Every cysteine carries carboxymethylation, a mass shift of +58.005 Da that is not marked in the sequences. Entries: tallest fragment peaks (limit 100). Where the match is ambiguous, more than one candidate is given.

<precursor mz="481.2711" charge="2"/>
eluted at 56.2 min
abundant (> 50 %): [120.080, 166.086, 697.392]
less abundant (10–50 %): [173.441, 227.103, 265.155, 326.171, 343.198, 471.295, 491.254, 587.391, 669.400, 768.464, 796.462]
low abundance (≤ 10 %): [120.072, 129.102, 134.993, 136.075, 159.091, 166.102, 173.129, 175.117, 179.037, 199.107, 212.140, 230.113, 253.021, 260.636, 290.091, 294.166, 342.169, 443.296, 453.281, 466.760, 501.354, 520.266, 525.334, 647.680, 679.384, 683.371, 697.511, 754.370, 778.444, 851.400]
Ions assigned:
166.09: y1
265.16: y2
491.25: y4
471.30: b4
697.39: b6
796.46: b7
212.14: b2-18
453.28: b4-18
679.38: b6-18
778.44: b7-18
669.40: a6
768.46: a7
199.11: internal-PE-28
227.10: internal-PE
230.11: internal-TQ
326.17: internal-PEV
343.20: internal-TQI
120.08: imm F
Candidate sequences: {"KTQIPEVF": "40%"}
Precursor neutral mass: 960.528 Da

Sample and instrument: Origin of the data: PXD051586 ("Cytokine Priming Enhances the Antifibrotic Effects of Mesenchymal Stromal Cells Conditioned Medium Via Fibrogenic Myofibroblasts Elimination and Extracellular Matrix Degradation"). Organism of origin: Homo sapiens. Experimental condition: strain: adipose-derived mesenchymal stromal cells; material: conditioned medium; treatment: none (resting); extract: proteins retained on 3 kDa filter. The digestion used trypsin. Instrument | Orbitrap Fusion.